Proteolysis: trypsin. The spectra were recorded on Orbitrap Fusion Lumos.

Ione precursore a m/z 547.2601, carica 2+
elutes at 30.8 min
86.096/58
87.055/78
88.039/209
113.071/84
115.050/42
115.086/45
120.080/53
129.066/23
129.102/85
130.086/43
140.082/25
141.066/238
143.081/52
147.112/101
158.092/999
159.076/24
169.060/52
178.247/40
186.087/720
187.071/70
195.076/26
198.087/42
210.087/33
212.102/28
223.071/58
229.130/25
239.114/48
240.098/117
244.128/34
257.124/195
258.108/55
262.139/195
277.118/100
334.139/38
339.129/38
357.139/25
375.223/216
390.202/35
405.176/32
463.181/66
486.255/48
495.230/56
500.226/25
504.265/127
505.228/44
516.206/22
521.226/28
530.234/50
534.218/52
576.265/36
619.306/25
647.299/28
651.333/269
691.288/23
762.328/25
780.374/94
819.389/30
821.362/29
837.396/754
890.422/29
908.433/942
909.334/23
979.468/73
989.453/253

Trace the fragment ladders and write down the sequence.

The precursor at m/z 547.2601, charge 2+, has a neutral mass of 1092.506 Da.

Start at 19.018 (water plus a proton) and follow the y series from the C-terminus:
y1 147.112: +128.094 = K
y2 262.139: +115.027 = D
y3 375.223: +113.084 = L/I
y4 504.265: +129.042 = E
y5 651.333: +147.068 = F
y6 780.374: +129.041 = E
y7 837.396: +57.022 = G
y8 908.433: +71.037 = A
y9 979.468: +71.035 = A
What remains between the final y ion and the whole peptide (MH+)? 114.04 = N

b fragments, read from the N-terminus, starting with one proton (1.007):
b2 186.087: +185.080 = tentatively A + N, or G + Q, order unknown
b3 257.124: +71.037 = A

The peptide assignment is NAAGEFELDK, for which the calculated mass is 1092.509 Da. The steps do not tell L from I, so the letters chosen there are not shown by the ladders.

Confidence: confident
Marked peaks:
147.11 y1
262.14 y2
375.22 y3
504.27 y4
651.33 y5
780.37 y6
837.40 y7
908.43 y8
979.47 y9
186.09 b2
257.12 b3
129.10 y1-H2O
130.09 y1-NH3
244.13 y2-H2O
486.26 y4-H2O
819.39 y7-H2O
890.42 y8-H2O
169.06 b2-NH3
239.11 b3-H2O
240.10 b3-NH3
87.06 a1
158.09 a2
229.13 a3
115.09 AA-CO internal
129.07 AG internal
143.08 AA internal
159.08 GE-CO internal
187.07 GE internal
258.11 AGE internal
277.12 EF internal
334.14 GEF internal
390.20 FEL internal
405.18 AGEF internal
463.18 GEFE internal
505.23 FELD internal
86.10 L/I immonium
88.04 D immonium
120.08 F immonium